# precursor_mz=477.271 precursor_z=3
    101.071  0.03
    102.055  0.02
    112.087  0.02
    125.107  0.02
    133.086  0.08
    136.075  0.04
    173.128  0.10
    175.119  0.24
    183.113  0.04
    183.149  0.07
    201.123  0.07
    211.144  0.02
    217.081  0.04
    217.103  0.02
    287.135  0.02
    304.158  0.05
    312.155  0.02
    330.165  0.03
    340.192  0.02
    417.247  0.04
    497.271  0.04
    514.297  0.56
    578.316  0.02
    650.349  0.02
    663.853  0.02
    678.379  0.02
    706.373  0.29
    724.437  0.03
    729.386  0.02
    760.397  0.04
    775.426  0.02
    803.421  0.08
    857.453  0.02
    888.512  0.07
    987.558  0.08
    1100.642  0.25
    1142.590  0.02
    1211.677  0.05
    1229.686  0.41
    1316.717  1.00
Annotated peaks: none made
Ranking: none found

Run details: Source species: Homo sapiens. The sample: material: cerebrospinal fluid. Protease for the digest: trypsin. Source instrument: Q Exactive. Fragment m/z values are singly charged equivalents where a charge could be assigned, and as recorded otherwise.